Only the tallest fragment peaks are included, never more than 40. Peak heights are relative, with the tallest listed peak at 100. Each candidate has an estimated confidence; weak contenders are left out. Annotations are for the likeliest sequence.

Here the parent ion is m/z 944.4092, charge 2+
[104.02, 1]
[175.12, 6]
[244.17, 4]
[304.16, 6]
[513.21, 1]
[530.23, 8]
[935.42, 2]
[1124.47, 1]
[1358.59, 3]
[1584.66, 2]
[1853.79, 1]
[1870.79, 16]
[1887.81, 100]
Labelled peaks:
ion	m/z
y_1+	175.12
y_2+	304.16
b_5-NH3+	513.21
b_5+	530.23
b_9+	1124.47
y_10+	1358.59
b_13+	1584.66
precursor+	1887.81
Sequence: RSGNDNWYMLSMEER, very likely
Formula: C78H118N24O27S2 | Calculated monoisotopic mass: 1886.8040 Da | Matched intensity: 84% | Backbone bonds with an ion: 4 of 14 | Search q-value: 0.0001 | Precursor neutral mass: 1886.804 Da

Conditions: In terms of species, the sample is from Bacillus subtilis subsp. subtilis str. 168. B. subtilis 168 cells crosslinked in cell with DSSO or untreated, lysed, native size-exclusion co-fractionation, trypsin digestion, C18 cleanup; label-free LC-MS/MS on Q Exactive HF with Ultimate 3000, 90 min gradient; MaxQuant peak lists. Sample conditions: strain: 168. The proteins were cleaved with trypsin.